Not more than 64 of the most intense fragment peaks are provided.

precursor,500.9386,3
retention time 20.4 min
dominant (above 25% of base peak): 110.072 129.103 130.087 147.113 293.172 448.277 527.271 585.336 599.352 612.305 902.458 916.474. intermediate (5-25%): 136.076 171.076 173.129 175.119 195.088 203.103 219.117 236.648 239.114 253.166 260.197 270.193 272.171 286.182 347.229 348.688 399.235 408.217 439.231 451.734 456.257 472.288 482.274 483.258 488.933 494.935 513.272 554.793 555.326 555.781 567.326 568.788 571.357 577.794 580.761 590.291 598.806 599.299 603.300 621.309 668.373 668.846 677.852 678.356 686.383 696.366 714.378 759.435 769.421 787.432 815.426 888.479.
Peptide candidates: {"LRETVSTEHTSLK": "high"}
Chemical formula: C63H109N19O23 | Precursor error: -0.3 ppm | Matched intensity: 82% | Bonds covered: 10 of 12 | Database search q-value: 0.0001
Identified fragments:
147.11  y1
260.20  y2
347.23  y3
448.28  y4
585.34  y5
293.17  y5 2+
714.38  y6
815.43  y7
408.22  y7 2+
902.46  y8
451.73  y8 2+
270.19  b2
399.24  b3
599.35  b5
686.38  b6
787.43  b7
916.47  b8
527.27  b9 2+
577.79  b10 2+
621.31  b11 2+
677.85  b12 2+
129.10  y1-H2O
130.09  y1-NH3
567.33  y5-H2O
696.37  y6-H2O
348.69  y6-H2O 2+
253.17  b2-NH3
482.27  b4-H2O
483.26  b4-NH3
668.37  b6-H2O
769.42  b7-H2O
568.79  b10-H2O 2+
612.31  b11-H2O 2+
668.85  b12-H2O 2+
571.36  a5
759.44  a7
888.48  a8
494.94  p-H2O 3+
239.11  HT internal
439.23  HTSL internal
110.07  imm. H
678.36  b12 2+ isotope

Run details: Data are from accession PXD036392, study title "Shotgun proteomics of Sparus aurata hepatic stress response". The biological source of the sample is Sparus aurata. Experimental condition: material: liver; trial: overcrowding; time: 54 days. The sample was digested using trypsin. Analysis was carried out on Q Exactive.